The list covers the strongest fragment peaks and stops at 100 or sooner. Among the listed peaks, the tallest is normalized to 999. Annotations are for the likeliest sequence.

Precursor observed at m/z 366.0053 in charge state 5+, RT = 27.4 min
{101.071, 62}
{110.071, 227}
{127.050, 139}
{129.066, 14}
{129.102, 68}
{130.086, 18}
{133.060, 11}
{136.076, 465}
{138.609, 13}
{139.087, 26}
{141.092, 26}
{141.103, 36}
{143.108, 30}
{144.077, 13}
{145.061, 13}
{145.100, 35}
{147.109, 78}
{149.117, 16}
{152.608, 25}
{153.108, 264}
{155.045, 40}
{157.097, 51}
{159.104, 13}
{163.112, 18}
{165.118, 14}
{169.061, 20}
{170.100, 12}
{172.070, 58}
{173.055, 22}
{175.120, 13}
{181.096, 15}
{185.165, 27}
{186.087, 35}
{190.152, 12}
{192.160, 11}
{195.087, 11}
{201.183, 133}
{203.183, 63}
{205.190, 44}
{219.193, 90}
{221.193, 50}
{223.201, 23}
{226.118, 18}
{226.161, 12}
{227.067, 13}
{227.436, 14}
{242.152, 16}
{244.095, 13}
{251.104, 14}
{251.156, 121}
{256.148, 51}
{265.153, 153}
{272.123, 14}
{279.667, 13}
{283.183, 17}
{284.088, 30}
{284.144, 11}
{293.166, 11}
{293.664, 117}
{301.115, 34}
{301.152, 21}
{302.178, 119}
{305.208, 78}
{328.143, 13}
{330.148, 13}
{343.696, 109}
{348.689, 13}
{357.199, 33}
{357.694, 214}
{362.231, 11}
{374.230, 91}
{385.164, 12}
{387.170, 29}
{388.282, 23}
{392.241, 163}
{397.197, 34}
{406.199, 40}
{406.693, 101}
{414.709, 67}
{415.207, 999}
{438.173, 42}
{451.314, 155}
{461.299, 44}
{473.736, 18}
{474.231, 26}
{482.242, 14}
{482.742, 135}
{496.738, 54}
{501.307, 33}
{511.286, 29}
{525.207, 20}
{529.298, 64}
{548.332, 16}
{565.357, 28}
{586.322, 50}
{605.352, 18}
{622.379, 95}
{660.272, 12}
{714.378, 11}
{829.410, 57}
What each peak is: 451.314 [y1 +K[iTRAQ8plex]]; 226.161 [y1 2+]; 565.357 [y2 +N]; 283.183 [y2 2+]; 622.379 [y3 +G]; 392.241 [b1 +[iTRAQ8plex]-S]; 529.298 [b2 +H]; 265.153 [b2 2+]; 586.322 [b3 +G]; 293.664 [b3 2+]; 714.378 [b4 +Q]; 357.694 [b4 2+]; 829.410 [b5 +D]; 415.207 [b5 2+]; 496.738 [b6 2+ +Y]; 548.332 [y2-NH3]; 605.352 [y3-NH3]; 511.286 [b2-H2O]; 256.148 [b2-H2O 2+]; 348.689 [b4-H2O 2+]; 406.199 [b5-H2O 2+]; 406.693 [b5-NH3 2+]; 501.307 [a2]; 129.102 [internal VG-CO]; 144.077 [internal GN-CO]; 157.097 [internal VG]; 172.070 [internal GN]; 186.087 [internal GQ]; 195.087 [internal HG]; 301.115 [internal GQD]; 438.173 [internal HGQD]; 101.071 [immonium Q]; 110.071 [immonium H]; 136.076 [immonium Y]; 305.208 [cleaved tag]
Candidate peptides:
* [iTRAQ8plex]-SHGQDYLVGNK[iTRAQ8plex] - confident, 99%
Mods: an iTRAQ 8-plex tag on the N-terminus and an iTRAQ 8-plex tag on K11
Molecular formula: C66[13C]14H128N22[15N]2O24
Calculated monoisotopic mass: 1824.9944 Da
Error: -2.3 ppm
Matched intensity: 59%
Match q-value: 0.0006
Measured neutral mass: 1824.990 Da

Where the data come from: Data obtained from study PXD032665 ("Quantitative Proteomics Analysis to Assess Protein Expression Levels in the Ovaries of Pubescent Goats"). This sample is of Capra hircus origin. Peptides were generated by digestion with trypsin. These spectra were measured on Q Exactive HF.